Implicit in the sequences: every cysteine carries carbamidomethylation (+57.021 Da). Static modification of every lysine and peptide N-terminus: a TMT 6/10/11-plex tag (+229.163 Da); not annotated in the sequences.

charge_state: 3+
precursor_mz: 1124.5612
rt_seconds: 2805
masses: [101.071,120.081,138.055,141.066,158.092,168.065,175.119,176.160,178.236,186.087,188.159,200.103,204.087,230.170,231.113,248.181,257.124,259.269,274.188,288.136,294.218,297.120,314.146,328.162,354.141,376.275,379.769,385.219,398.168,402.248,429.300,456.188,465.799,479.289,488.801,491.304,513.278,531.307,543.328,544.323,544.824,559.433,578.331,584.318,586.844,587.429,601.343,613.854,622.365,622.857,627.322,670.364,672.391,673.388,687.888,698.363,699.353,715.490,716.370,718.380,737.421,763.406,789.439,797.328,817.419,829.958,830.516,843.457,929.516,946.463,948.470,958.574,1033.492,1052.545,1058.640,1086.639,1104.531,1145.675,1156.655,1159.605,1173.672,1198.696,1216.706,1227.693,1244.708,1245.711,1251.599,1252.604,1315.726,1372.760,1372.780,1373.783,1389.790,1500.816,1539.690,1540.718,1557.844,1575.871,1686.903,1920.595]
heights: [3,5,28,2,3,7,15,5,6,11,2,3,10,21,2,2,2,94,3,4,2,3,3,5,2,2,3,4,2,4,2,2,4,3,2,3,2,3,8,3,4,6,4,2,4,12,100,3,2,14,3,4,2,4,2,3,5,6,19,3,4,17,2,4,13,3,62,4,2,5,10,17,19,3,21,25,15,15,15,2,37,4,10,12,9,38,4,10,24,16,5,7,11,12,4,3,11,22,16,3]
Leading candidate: KQN[+0.9840]QQSAAGQGQFGTEFASETDAQQVR at M+1 (prob. 90%)
Molecular formula: C136[13C]8H226N40[15N]2O51; Measured neutral mass: 3370.662 Da (M+1 peak)
Ions assigned:
175.119	y1+
274.188	y2+
402.248	y3+
601.343	y5+
716.370	y6+
817.419	y7+
946.463	y8+
1033.492	y9+
1104.531	y10+
1251.599	y11+
587.429	b1+
294.218	b1++
715.490	b2+
830.516	b3+
958.574	b4+
1086.639	b5+
1173.672	b6+
1244.708	b7+
622.857	b7++
1315.726	b8+
1372.760	b9+
1500.816	b10+
1557.844	b11+
843.457	b12++
158.092	y1-NH3+
385.219	y3-NH3+
513.278	y4-NH3+
584.318	y5-NH3+
698.363	y6-H2O+
699.353	y6-NH3+
578.331	b6-H2O++
613.854	b7-H2O++
559.433	a1+
1058.640	a5+
1145.675	a6+
1216.706	a7+
186.087	internal GQ
200.103	internal AQ
257.124	internal QQ
314.146	internal QGQ
328.162	internal AQQ
101.071	Imm-Q
120.081	Imm-F
230.170	cleaved tag
1245.711	b7+ isotope
1252.604	y11+ isotope

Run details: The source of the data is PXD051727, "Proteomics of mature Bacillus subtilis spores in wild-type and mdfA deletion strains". The analysed material came from Bacillus subtilis PY79. The study asks how metabolic differentiation during sporulation, which depends on the mdfA (yjbA) gene, affects the proteome of mature Bacillus subtilis spores. Wild-type and mdfA deletion spores were labelled with two TMT10plex tags (129C and 130N), combined, and split into eight high-pH reversed-phase fractions. Experimental condition: strain: PY79; material: mature spores; extract: high pH reversed-phase peptide fraction; fraction: 2. enzyme=trypsin. Run on Orbitrap Fusion.